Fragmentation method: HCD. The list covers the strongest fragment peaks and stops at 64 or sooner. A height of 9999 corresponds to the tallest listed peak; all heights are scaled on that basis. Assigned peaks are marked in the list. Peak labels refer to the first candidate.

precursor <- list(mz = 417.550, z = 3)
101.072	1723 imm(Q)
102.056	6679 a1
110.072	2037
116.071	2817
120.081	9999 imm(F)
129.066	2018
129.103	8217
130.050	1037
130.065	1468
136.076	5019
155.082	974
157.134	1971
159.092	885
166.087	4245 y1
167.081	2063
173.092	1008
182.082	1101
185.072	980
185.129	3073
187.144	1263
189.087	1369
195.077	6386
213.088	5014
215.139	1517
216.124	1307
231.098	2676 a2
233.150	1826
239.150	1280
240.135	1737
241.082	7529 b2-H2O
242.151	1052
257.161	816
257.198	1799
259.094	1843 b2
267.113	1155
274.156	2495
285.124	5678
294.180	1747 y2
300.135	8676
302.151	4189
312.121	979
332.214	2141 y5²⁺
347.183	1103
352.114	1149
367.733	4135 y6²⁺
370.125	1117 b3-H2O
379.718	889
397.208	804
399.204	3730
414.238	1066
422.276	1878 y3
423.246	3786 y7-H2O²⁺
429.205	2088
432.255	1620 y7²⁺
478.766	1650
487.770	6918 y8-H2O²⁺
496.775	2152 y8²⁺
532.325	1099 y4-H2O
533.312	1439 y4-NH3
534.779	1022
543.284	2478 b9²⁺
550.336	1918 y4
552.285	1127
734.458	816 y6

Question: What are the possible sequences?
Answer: EEEEALQKKF, 90%

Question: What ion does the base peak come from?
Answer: Identity of m/z 120.081: imm(F) - the immonium ion of phenylalanine.